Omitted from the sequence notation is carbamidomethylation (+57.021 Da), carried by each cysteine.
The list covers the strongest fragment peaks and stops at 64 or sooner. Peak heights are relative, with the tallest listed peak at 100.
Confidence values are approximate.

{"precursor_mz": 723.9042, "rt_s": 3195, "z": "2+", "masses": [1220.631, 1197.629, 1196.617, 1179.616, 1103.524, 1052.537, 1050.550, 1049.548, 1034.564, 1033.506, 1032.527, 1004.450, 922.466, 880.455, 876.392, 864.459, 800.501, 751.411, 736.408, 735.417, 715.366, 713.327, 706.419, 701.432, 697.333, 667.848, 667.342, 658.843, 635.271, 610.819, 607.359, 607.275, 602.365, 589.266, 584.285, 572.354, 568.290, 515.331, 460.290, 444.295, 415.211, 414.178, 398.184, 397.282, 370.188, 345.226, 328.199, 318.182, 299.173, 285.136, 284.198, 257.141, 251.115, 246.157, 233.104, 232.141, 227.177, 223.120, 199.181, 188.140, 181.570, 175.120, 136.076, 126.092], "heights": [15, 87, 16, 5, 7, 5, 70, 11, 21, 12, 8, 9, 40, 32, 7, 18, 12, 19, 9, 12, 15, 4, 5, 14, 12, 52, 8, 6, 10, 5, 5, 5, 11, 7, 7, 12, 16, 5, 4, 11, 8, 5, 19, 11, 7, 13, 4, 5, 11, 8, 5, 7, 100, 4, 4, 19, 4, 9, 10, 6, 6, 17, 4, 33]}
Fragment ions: 175.120 = y1, 246.157 = y2, 460.290 = y4, 607.359 = y5, 736.408 = y6, 922.466 = y8, 1220.631 = y10, 610.819 = y10++, 227.177 = b2, 397.282 = b3, 1033.506 = y9-NH3, 658.843 = y11-NH3++, 199.181 = a2, 126.092 = K(ac)-NH3 immonium
Putative IDs:
1. LLK[+42.0106]QGEEFTIAR 99%
Mods: acetylation on K3 | Formula: C65H107N17O20 | Error: +4.2 ppm | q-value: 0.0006 | Order not fixed by the main ion series: G5-E6, T9-I10

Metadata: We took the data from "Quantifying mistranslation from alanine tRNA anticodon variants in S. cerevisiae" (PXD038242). The material is from Saccharomyces cerevisiae. Sample details: material: cells; medium: medium lacking leucine and uracil. Enzyme used for proteolysis: trypsin. Run on Orbitrap Eclipse, fragmented with HCD.